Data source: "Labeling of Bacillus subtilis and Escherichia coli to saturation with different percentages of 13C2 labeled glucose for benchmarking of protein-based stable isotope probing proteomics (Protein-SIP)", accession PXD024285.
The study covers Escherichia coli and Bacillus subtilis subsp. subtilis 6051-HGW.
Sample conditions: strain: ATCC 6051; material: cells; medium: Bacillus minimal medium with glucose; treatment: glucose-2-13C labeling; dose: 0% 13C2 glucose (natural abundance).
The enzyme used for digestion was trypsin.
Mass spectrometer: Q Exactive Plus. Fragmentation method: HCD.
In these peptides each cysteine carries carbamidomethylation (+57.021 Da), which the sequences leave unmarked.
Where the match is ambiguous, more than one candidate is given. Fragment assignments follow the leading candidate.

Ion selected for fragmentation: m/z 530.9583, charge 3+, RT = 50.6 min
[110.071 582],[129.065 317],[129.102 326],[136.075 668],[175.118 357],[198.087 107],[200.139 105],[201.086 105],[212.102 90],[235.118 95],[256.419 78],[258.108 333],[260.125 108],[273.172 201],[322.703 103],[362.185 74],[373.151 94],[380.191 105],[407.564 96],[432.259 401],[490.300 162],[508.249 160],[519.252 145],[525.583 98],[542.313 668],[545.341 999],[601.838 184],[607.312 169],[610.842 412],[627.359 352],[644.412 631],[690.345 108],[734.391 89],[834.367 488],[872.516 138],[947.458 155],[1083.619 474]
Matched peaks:
| m/z | ion |
|---|---|
| 110.071 | immonium H |
| 129.065 | b2 |
| 175.118 | y1 |
| 201.086 | AE internal |
| 212.102 | PN internal |
| 235.118 | HP internal |
| 258.108 | b3 |
| 273.172 | y4^2 |
| 322.703 | y5^2 |
| 380.191 | EIH internal |
| 432.259 | y3 |
| 508.249 | b5 |
| 542.313 | y9^2 |
| 545.341 | y4 |
| 601.838 | y10-18^2 |
| 610.842 | y10^2 |
| 644.412 | y5 |
| 834.367 | b8 |
| 872.516 | y7 |
| 947.458 | b9 |
| 1083.619 | y9 |
Candidates, best first:
#1 GAEIHPNDIVIKER (prob. 99%)
PTMs: none
Monoisotopic mass: 1589.8526 Da
Intensity explained: 72%
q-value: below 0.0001
Source protein: (R,R)-butanediol dehydrogenase (bdhA, O34788)
Protein positions: 272-285